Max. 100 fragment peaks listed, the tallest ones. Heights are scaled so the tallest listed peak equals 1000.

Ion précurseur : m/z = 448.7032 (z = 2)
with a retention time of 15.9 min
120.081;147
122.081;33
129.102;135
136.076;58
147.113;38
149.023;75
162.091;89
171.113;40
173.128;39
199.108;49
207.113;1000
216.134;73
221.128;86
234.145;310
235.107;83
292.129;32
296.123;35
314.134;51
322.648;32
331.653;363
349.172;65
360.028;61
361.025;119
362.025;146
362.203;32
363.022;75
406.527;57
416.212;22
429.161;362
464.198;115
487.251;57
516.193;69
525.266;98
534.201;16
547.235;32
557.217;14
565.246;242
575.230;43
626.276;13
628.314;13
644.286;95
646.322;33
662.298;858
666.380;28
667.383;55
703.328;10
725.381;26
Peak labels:
- y1+ +K, 147.113
- y2+ +S, 234.145
- y3+ +D, 349.172
- y4+ +D, 464.198
- y5+ +T, 565.246
- y6+ +P, 662.298
- y6++, 331.653
- b2+ +SF, 235.107
- y1-H2O+, 129.102
- y2-H2O+, 216.134
- y5-H2O+, 547.235
- y6-H2O+, 644.286
- y6-H2O++, 322.648
- a2+, 207.113
- PT-CO internal, 171.113
- PT internal, 199.108
- PTD-H2O internal, 296.123
- PTD internal, 314.134
- PTDD internal, 429.161
- PTDDS internal, 516.193
- imm(F), 120.081
Proposed peptide: SFPTDDSK (0.99)
Mods: none
Calculated mass: 895.3923 Da
Precursor error: -0.5 ppm
Explained intensity: 76%

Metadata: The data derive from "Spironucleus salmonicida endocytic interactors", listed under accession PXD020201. Organism of origin: Spironucleus salmonicida. Sample details: extract: native anti-HA co-immunoprecipitation eluate. The digesting enzyme was trypsin. Spectra were acquired on Orbitrap Fusion Lumos.